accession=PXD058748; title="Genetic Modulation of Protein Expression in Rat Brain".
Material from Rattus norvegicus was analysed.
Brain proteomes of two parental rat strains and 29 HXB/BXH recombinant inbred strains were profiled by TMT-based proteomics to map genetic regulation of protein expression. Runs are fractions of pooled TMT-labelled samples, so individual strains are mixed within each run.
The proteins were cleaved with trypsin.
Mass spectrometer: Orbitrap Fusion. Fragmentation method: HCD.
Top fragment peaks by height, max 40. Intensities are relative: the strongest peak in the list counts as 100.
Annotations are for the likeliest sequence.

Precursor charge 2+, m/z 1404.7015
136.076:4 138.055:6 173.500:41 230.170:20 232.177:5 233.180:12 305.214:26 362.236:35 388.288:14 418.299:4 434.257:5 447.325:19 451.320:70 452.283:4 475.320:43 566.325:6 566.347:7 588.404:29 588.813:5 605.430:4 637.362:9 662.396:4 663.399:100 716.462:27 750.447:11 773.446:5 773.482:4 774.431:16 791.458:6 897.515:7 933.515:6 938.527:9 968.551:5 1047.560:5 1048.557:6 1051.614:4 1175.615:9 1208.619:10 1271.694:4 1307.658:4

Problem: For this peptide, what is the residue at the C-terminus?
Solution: Lysine, written K.

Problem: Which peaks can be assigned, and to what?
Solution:
- y3, 663.399
- y1, 451.320
- b2, 475.320
- b1, 362.236
- b3, 588.404
- b4, 716.462
- cleaved tag, 305.214
- a2, 447.325
- y4-NH3, 774.431
- b8, 1175.615
- y5, 938.527
- y2, 566.347
- b6, 933.515
- y4, 791.458
- b7 M+1, 1048.557
- b7, 1047.560
- y4-H2O, 773.446
- y6, 1051.614
- imm Y, 136.076
- b5, 773.482
- y8, 1271.694

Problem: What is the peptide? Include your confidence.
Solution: (+304.21)-GILQGC(+57.02)NQMC(+57.02)AGYLFQPDK(+304.21)
How sure: fairly high, 90%

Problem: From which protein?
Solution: Glutamate decarboxylase 1 (Gad1, P18088), residues 421 to 439.

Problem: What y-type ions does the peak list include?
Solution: y1, y2, y3, y4, y5, y6 and y8.